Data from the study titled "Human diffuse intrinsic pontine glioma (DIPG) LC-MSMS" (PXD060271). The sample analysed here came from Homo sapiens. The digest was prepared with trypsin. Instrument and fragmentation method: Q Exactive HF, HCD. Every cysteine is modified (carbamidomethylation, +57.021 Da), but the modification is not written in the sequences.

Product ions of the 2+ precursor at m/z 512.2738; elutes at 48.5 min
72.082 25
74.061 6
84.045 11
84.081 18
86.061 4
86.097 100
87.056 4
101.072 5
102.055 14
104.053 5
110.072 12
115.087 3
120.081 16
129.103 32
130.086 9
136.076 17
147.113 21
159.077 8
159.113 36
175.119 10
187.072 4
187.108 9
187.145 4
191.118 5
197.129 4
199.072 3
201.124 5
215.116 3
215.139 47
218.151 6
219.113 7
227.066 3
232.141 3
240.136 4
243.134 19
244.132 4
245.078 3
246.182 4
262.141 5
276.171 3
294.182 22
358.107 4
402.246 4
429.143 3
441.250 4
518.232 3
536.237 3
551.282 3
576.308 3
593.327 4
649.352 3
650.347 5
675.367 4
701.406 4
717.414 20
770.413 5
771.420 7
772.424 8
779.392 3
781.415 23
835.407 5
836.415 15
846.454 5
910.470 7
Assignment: LESTM(+15.99)SLVK [99%]
Backbone bonds with an ion: 4 of 8
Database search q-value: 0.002
Protein: Inositol 1,4,5-trisphosphate-gated calcium channel ITPR2 (ITPR2, Q14571)
Position in protein: 2653-2661
Order not fixed by the main ion series: L1-E2, S3-T4, M5-L7
Identified fragments: imm. L/I = 86.097 | a2+ = 215.139 | y1-H2O+ = 129.103 | imm. V = 72.082 | y7+ = 781.415 | y1+ = 147.113 | y7-CH4SO+ = 717.414 | b2+ = 243.134 | imm. K-NH3 = 84.081 | imm. E = 102.055 | imm. E-H2O = 84.045 | y1-NH3+ = 130.086 | imm. T = 74.061 | imm. M = 104.053 | y8-CH4SO+ = 846.454 | internal SL = 201.124 | y2+ = 246.182 | y5+ = 593.327 | y5-NH3+ = 576.308